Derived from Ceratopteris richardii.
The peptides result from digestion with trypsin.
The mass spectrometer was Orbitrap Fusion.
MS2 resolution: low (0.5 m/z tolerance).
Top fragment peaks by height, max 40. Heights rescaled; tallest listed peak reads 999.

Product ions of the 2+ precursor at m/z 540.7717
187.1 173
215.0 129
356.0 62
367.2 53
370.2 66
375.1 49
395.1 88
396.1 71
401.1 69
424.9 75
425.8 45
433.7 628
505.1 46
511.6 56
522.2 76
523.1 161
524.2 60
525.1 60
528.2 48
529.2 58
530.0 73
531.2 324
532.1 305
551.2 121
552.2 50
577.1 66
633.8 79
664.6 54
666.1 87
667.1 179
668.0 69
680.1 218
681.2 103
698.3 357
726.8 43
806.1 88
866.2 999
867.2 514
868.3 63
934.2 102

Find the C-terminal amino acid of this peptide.
K, lysine.

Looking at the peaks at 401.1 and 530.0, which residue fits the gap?
The gap is 128.9, which matches glutamate (E), residue mass 129.0.

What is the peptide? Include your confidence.
DVWEYLQK [high]

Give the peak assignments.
{"866.2": "y6", "433.7": "y6++", "867.2": "y6 isotope", "680.1": "y5", "187.1": "a2", "215.0": "b2", "551.2": "y4", "681.2": "y5 isotope", "934.2": "b7", "806.1": "b6", "530.0": "b4", "401.1": "b3", "370.2": "y3-H2O", "552.2": "y4 isotope"}

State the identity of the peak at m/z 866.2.
m/z 866.2 is y6: the last 6 residues (WEYLQK), charge 1+.

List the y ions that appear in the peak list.
y4, y5 and y6.